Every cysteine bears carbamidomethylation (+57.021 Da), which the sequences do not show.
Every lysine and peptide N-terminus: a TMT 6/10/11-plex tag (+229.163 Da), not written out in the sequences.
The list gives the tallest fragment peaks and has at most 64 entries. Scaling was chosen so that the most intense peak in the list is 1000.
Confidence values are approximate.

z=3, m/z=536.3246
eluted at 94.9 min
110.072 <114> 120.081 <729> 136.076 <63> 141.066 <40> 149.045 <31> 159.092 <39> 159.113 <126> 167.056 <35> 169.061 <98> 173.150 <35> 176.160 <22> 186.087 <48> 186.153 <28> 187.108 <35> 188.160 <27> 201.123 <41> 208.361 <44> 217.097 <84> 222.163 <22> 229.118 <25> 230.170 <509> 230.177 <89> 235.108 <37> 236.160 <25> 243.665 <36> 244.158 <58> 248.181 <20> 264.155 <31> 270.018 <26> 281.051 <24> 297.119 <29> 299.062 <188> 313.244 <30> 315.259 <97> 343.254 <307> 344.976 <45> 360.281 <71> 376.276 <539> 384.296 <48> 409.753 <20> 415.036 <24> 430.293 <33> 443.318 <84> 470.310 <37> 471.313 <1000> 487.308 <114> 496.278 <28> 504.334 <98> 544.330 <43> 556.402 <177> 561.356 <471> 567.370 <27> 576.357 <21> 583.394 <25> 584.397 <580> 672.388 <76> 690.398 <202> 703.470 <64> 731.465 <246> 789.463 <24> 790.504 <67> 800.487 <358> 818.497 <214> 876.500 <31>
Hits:
- LQIFSVEGQK (0.99)
Formula: C68[13C]8H125N15[15N]2O20 | Calculated mass: 1605.9496 Da | Precursor error: +1.5 ppm | Bond coverage: 9 of 9 | Protein match: Structural maintenance of chromosomes flexible hinge domain-containing protein 1 (SMCHD1, A6NHR9) | Species: Homo sapiens | Precursor neutral mass: 1605.952 Da
Peak labels:
120.08,immonium F
159.11,int. SV-CO
186.09,int. GQ
187.11,int. SV
201.12,int. VE-CO
217.10,int. FS-H2O
229.12,int. VE
230.17,intact tag
235.11,int. FS
244.16,y2-NH3 2+
315.26,a1
343.25,b1
376.28,y1
443.32,a2
471.31,b2
487.31,y2-NH3
504.33,y2
544.33,y3-NH3
556.40,a3
561.36,y3
567.37,b3-NH3
584.40,b3
672.39,y4-H2O
690.40,y4
703.47,a4
731.47,b4
789.46,y5
790.50,a5
800.49,b5-H2O
818.50,b5
876.50,y6

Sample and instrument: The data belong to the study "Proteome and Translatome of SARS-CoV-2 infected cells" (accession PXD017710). The analysed material came from Homo sapiens. Experimental condition: run type: fraction series; material: cells; fraction: 7. Proteolysis: trypsin. These are HCD spectra acquired on Q Exactive HF.